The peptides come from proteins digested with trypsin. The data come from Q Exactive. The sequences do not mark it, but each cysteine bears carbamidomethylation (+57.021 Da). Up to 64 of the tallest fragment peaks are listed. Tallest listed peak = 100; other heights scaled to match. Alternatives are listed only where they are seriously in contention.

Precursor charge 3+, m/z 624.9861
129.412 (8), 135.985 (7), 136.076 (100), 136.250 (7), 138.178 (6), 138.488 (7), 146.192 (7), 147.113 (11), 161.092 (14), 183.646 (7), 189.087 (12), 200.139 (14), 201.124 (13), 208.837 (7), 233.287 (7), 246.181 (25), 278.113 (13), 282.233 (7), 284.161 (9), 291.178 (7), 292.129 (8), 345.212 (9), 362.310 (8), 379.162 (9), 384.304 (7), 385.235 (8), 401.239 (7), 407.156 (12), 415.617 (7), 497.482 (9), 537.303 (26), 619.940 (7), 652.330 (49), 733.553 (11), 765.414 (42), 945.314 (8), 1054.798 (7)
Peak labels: y1 at 147.113 | y2 at 246.181 | y5 at 537.303 | y6 at 652.330 | y7 at 765.414 | b2 at 189.087 | b4 at 401.239 | b3-H2O at 284.161 | a2 at 161.092 | int. SI at 201.124 | int. YN at 278.113 | int. SGF at 292.129 | int. DSGF at 407.156 | imm(Y) at 136.076
Candidate: TSIVDMAYNLIDSGFVK, strong
PTMs: none | Formula: C84H133N19O27S | Calculated monoisotopic mass: 1871.9339 Da | Share of listed intensity explained: 65% | Bonds covered: 7 of 16 | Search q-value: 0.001 | Observed mass: 1871.936 Da | Residues the ladder does not order: T1-S2, I3-V4, D5-L10, S13-F15